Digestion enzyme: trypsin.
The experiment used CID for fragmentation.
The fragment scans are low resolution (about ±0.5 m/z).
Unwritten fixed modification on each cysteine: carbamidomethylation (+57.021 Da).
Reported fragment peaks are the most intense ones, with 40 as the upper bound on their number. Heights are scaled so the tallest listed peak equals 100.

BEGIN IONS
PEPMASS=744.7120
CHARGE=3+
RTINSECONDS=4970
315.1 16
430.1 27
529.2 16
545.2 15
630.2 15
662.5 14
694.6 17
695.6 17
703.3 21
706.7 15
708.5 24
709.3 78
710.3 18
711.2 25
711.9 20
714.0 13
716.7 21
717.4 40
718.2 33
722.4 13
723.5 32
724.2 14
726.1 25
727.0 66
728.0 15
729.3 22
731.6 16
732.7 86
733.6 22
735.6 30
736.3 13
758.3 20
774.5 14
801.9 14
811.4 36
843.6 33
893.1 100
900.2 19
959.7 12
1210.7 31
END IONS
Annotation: 315.1 [y3 or b3], 430.1 [y4], 529.2 [y5], 630.2 [y6], 709.3 [b13++], 711.2 [y13++], 717.4 [y7], 722.4 [b7-H2O], 758.3 [b14++], 801.9 [b15++], 811.4 [b8], 843.6 [b16-H2O++], 893.1 [b17-H2O++], 959.7 [y18++ or b18++]
Assignment: EGQPSQLAPVDFFVSTVDPAK
Certainty: 90%
Chemical formula: C101H154N24O33 | Precursor error: +1.4 ppm | Intensity explained: 41% | Cleavages seen: 6 of 20 | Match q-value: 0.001 | Measured neutral mass: 2231.114 Da | Stretches of unproven order: E1-A8, P9-F13, D18-K21